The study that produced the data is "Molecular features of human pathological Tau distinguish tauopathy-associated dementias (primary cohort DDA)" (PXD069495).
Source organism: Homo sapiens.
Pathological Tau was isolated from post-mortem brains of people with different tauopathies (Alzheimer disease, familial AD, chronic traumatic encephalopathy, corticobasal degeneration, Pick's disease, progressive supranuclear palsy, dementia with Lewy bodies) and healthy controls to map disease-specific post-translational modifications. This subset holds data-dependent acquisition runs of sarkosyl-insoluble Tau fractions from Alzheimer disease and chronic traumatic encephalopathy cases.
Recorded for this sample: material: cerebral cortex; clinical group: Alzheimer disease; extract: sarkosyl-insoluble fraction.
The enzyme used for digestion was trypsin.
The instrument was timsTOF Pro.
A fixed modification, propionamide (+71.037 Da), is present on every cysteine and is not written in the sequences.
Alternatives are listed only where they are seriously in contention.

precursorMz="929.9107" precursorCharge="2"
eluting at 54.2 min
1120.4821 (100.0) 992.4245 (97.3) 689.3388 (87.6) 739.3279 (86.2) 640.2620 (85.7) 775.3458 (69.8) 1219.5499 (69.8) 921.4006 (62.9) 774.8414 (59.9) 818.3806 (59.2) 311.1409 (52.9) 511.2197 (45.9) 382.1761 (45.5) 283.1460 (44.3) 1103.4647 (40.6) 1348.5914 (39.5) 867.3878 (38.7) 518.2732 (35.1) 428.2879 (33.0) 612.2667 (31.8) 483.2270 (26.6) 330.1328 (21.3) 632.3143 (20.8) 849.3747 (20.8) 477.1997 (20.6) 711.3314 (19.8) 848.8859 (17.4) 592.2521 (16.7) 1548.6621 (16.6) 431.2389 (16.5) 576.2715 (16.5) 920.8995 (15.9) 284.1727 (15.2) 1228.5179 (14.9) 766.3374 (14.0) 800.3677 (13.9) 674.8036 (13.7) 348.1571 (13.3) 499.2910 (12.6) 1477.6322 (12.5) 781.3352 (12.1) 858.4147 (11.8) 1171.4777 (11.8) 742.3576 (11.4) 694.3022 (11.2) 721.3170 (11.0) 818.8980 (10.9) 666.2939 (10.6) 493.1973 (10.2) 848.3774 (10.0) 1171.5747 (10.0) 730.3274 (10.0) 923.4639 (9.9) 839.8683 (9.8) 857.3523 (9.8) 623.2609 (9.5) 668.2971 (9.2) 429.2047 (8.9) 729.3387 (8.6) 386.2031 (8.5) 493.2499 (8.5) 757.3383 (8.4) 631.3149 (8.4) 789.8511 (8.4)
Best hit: YFAEEVQCEGNSFHK
Certainty: 99%
Modified residues: only the fixed ones; Formula: C82H115N21O27S; Monoisotopic mass: 1857.7992 Da; Precursor error: +4.1 ppm; Bonds covered: 13 of 14; Order not fixed by the main ion series: H14-K15
Ions assigned:
1120.4821 (100.0)[y9] 992.4245 (97.3)[y8] 689.3388 (87.6)[y6] 739.3279 (86.2)[b6] 640.2620 (85.7)[b5] 775.3458 (69.8)[y13^2+i] 1219.5499 (69.8)[y10] 921.4006 (62.9)[prec-17^2] 774.8414 (59.9)[y13^2] 818.3806 (59.2)[y7] 311.1409 (52.9)[b2] 511.2197 (45.9)[b4] 382.1761 (45.5)[b3] 283.1460 (44.3)[a2] 1103.4647 (40.6)[y9-17] 1348.5914 (39.5)[y11] 867.3878 (38.7)[b7] 518.2732 (35.1)[y4] 428.2879 (33.0)[?] 612.2667 (31.8)[a5] 483.2270 (26.6)[a4] 330.1328 (21.3)[?] 632.3143 (20.8)[y5] 849.3747 (20.8)[b7-18] 477.1997 (20.6)[internal-FAEE] 711.3314 (19.8)[a6] 848.8859 (17.4)[y14^2+i] 592.2521 (16.7)[?] 1548.6621 (16.6)[y13] 431.2389 (16.5)[y3] 576.2715 (16.5)[?] 920.8995 (15.9)[prec-18^2] 284.1727 (15.2)[y2] 1228.5179 (14.9)[?] 766.3374 (14.0)[y13-17^2] 800.3677 (13.9)[y7-18] 674.8036 (13.7)[y11^2] 348.1571 (13.3)[internal-FAE] 499.2910 (12.6)[?] 1477.6322 (12.5)[y12] 781.3352 (12.1)[?] 858.4147 (11.8)[?] 1171.4777 (11.8)[?] 742.3576 (11.4)[?] 694.3022 (11.2)[?] 721.3170 (11.0)[b6-18] 818.8980 (10.9)[?] 666.2939 (10.6)[y11-17^2] 493.1973 (10.2)[?] 848.3774 (10.0)[y14^2] 1171.5747 (10.0)[?] 730.3274 (10.0)[y12-18^2] 923.4639 (9.9)[?] 839.8683 (9.8)[y14-17^2] 857.3523 (9.8)[?] 623.2609 (9.5)[?] 668.2971 (9.2)[?] 429.2047 (8.9)[?] 729.3387 (8.6)[?] 386.2031 (8.5)[?] 493.2499 (8.5)[?] 757.3383 (8.4)[?] 631.3149 (8.4)[?] 789.8511 (8.4)[?]